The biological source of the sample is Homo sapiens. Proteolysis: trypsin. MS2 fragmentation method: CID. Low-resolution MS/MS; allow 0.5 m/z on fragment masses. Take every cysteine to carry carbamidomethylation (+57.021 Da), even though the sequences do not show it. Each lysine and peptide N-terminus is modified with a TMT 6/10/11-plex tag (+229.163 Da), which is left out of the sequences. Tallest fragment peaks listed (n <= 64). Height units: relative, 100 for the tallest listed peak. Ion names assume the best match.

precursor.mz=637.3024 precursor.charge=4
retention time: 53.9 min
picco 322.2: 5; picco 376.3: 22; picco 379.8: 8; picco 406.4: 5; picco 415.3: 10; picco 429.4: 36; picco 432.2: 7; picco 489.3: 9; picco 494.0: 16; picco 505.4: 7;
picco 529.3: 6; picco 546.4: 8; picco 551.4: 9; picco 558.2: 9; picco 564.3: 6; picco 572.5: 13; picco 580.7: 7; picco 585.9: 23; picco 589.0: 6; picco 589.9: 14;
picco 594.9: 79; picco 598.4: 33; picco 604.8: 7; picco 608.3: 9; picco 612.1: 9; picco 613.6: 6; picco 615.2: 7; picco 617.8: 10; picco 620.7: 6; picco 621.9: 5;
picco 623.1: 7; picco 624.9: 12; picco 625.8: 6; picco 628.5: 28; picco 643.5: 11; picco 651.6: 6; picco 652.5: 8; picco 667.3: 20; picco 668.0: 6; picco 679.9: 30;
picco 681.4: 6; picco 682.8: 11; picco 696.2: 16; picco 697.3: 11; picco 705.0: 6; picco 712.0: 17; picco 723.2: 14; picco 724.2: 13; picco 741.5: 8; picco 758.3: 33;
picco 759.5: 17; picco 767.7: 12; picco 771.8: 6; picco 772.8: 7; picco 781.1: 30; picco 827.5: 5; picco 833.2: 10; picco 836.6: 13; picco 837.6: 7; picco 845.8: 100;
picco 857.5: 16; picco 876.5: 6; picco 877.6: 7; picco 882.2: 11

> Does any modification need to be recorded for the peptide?
No reportable modification.

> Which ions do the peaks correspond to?
| m/z | ion |
|---|---|
| 432.2 | y3 +EQR |
| 696.2 | y5 +TY |
| 882.2 | y6 +W |
| 598.4 | y9++ +GQQ |
| 679.9 | y10++ +Y |
| 723.2 | y11++ +S |
| 781.1 | y12++ +D |
| 845.8 | y13++ +E |
| 529.3 | b2 +WI |
| 758.3 | b4 +ND |
| 857.5 | b5 +V |
| 429.4 | b5++ |
| 667.3 | b9-H2O++ |
| 615.2 | a3 |
| 594.9 | y4 or b8++ |
| 759.5 | b4 M+1 |

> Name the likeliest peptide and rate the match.
WINDVEDSYGQQWTYEQR
Match confidence: almost certain

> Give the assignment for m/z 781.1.
The signal at m/z 781.1 is annotated y12++: the last 12 residues (DSYGQQWTYEQR), charge 2+.

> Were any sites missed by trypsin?
None.

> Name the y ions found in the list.
y3, y5, y6, y9, y10, y11, y12 and y13.

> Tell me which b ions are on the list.
b2, b4 and b5.